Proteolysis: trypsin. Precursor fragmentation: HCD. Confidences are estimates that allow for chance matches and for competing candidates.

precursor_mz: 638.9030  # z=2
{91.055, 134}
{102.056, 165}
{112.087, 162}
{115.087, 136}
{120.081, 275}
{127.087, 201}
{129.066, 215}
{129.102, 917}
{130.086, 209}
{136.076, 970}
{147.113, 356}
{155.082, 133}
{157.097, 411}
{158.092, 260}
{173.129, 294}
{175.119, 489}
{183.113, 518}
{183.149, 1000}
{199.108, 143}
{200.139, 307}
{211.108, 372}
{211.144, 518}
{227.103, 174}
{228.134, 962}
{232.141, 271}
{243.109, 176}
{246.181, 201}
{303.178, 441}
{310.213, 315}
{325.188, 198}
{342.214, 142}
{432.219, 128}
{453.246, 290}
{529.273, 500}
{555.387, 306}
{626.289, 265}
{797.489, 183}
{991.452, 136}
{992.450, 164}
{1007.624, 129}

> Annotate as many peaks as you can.
a2 129.102, b2 157.097, y1 147.113, internal-VLP 310.213, y5 555.387, internal-PINQ 453.246, y1-NH3 130.086, y2 246.181, internal-PIN 325.188, y7 797.489, y9 1007.624

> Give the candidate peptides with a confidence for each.
  GVLPINQPIVVK (99%)

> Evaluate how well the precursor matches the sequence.
The calculated m/z equals 638.9030; accordingly, the error equals 0.0 ppm.

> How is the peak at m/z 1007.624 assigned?
Peak m/z 1007.624 -> y9: the last 9 residues (PINQPIVVK), charge 1+.